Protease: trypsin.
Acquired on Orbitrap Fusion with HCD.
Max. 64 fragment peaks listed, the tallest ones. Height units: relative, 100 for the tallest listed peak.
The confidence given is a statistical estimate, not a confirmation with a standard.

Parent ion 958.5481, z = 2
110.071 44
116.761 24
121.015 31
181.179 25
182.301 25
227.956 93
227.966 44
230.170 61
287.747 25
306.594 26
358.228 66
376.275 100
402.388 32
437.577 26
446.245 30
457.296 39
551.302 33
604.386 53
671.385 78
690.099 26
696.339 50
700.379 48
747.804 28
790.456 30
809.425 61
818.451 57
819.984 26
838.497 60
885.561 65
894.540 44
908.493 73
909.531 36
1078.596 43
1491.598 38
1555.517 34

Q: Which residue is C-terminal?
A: Lysine (K)

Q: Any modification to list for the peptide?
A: Yes. Reportable: a TMT 6/10/11-plex tag on the N-terminus and a TMT 6/10/11-plex tag on K13.

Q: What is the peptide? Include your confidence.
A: [+229.1629]-DTYSIVVAPHLDK[+229.1629] (99%)

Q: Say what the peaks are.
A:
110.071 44 imm(H)
116.761 24 ?
121.015 31 ?
181.179 25 ?
182.301 25 ?
227.956 93 ?
227.966 44 ?
230.170 61 tag ion
287.747 25 ?
306.594 26 ?
358.228 66 ?
376.275 100 y1
402.388 32 ?
437.577 26 ?
446.245 30 b2
457.296 39 ?
551.302 33 ?
604.386 53 y3
671.385 78 ?
690.099 26 ?
696.339 50 b4
700.379 48 ?
747.804 28 ?
790.456 30 ?
809.425 61 b5
818.451 57 ?
819.984 26 ?
838.497 60 y5
885.561 65 ?
894.540 44 ?
908.493 73 b6
909.531 36 y6
1078.596 43 b8
1491.598 38 ?
1555.517 34 ?

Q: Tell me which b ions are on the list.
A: b2, b4, b5, b6 and b8.

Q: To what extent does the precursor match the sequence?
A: From the calculated m/z, 958.5483, an error of -0.2 ppm follows.

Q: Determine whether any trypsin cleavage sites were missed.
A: Zero.

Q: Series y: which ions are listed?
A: y1, y3, y5 and y6.